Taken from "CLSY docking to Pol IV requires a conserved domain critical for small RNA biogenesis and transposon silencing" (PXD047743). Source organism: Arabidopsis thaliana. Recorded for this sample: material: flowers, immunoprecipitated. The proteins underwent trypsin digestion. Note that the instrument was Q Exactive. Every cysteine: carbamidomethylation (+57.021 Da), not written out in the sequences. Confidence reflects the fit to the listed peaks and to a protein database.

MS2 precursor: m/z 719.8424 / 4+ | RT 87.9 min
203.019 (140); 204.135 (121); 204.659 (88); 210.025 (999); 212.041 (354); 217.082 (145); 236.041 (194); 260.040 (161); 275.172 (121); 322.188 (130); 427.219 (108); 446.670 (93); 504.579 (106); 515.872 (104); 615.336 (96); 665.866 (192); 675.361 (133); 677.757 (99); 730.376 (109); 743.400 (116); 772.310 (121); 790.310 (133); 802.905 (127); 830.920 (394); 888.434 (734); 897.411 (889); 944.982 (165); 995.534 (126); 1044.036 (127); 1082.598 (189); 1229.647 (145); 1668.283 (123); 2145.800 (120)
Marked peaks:
204.135	y2 +GK
275.172	y3 +A
1082.598	y10
1229.647	y11 +F
615.336	y11^2
665.866	y12^2 +T
730.376	y13^2 +E
830.920	y16^2 +GGS
888.434	y17^2 +D
944.982	y18^2 +I
1044.036	y20^2 +PT
790.310	b8
772.310	b8-H2O
427.219	int(PTID)
Potential peptides:
1) GTGTANQCPTIDGGSETFSFKPGKYAGK (90%)
Chemical formula: C124H190N34O43S
Theoretical neutral mass: 2875.3447 Da
Precursor error: -1.5 ppm
Share of listed intensity explained: 39%
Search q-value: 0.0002
Protein's organism: Arabidopsis thaliana
Observed mass: 2875.340 Da